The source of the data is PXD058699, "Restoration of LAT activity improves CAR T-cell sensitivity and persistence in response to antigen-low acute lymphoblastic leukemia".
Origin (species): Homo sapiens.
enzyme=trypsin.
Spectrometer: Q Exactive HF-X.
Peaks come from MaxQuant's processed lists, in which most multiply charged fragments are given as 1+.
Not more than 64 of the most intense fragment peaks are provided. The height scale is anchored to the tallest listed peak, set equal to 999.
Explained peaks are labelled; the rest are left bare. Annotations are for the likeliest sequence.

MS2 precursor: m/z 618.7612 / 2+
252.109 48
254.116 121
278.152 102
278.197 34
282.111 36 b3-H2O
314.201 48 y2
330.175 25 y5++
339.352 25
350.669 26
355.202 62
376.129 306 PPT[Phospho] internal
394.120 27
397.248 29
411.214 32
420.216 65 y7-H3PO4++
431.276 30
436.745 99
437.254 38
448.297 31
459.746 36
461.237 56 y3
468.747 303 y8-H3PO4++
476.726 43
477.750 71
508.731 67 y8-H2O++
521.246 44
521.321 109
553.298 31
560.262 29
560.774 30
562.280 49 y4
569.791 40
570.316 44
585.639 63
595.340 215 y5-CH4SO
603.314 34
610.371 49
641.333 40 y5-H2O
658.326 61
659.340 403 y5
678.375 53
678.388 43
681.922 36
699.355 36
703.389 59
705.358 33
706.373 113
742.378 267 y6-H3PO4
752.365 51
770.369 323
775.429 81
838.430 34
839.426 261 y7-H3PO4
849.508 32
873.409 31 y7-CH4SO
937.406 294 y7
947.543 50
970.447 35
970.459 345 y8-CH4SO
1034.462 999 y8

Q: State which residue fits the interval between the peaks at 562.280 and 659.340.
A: The gap comes to 97.060. The residue that fits is proline (P), residue mass 97.053.

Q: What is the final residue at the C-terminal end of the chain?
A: Lysine, i.e. K.

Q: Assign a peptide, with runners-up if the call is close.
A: DSPPT[Phospho]PTM[Oxidation]YK[Label:2H(4)] (99%)

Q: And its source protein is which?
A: Palmitoyltransferase ZDHHC5 (ZDHHC5, Q9C0B5), residues 344 to 353.

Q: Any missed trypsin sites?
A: Count: 0.

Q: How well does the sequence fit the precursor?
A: Compared with the calculated m/z (618.7614), the error amounts to -0.4 ppm.